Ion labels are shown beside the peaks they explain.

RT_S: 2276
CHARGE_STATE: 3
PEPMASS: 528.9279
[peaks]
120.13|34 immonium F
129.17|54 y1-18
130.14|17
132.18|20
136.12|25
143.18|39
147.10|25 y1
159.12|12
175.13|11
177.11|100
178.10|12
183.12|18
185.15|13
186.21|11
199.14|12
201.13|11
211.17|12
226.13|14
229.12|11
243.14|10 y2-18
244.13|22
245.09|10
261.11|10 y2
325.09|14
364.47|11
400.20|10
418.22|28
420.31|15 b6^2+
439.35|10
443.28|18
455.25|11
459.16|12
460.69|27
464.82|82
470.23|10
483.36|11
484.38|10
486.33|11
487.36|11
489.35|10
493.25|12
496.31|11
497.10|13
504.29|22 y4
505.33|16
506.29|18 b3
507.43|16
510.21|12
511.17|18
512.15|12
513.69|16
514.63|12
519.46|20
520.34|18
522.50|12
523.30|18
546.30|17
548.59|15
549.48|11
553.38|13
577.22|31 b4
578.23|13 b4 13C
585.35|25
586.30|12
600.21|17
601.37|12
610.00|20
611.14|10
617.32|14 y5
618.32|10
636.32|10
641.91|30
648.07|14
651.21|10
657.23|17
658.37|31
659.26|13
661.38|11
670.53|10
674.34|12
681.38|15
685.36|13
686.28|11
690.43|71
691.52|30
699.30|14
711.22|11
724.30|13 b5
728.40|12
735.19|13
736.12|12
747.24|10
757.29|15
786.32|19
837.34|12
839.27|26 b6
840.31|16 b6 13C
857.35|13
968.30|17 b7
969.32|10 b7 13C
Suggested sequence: YRE(+57.02)AFDELDKNK
Confidence in the match: 0.45
Alternatives: (+57.02)-YREAFDELDKNK (0.25)
The site of the modification is ambiguous.
Observed mass: 1583.762 Da

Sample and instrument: The material is from Exaiptasia diaphana. Recorded for this sample: material: host tissue fraction (symbionts removed). Proteins were subjected to digestion with trypsin. Measured on Orbitrap Fusion Lumos (HCD). Low-resolution MS/MS; allow 0.5 m/z on fragment masses.